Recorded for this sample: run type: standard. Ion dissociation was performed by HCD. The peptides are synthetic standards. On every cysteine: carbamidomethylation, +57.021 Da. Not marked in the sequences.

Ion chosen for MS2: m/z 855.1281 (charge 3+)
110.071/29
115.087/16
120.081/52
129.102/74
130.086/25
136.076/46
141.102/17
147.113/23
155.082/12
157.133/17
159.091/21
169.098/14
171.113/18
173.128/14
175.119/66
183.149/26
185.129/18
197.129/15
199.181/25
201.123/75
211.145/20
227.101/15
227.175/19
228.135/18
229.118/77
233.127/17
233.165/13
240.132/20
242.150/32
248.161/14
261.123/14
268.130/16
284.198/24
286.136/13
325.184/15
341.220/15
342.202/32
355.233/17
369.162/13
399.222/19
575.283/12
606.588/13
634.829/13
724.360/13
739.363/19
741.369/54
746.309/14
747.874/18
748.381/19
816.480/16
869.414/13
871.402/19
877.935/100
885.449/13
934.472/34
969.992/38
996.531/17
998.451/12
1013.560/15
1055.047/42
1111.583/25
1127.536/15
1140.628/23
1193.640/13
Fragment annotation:
  877.935 y14++
  229.118 b2
  201.123 a2
  175.119 y1
  741.369 y6
  136.076 immonium Y
  1055.047 y18++
  969.992 y16++
  934.472 y15++
  242.150 internal GLA
  342.202 b3
  183.149 internal LP-CO
  1111.583 y19++
  199.181 internal LL-CO
  284.198 internal LLG
  159.091 immonium W
  211.145 internal LP
  227.175 internal LL
  748.381 y12++ isotope
  739.363 y12-NH3++
  171.113 internal LG
  185.129 internal LA
  747.874 y12++
  157.133 internal LA-CO
  233.127 internal PY-CO
  355.233 internal LGLA
  227.101 internal PE
  261.123 internal PY
  869.414 y14-NH3++
  634.829 y10++
  155.082 internal PG
Potential peptides: {"DLLLGLALPYPEKENRPPGWER": "90%"}
Mods: none; Formula: C118H183N31O33; Precursor mass error: +1.2 ppm; Share of listed intensity explained: 61%; Order taken from the database: D1-L2, G5-L6, P9-Y10, P11-E12, K13-R16, P17-E21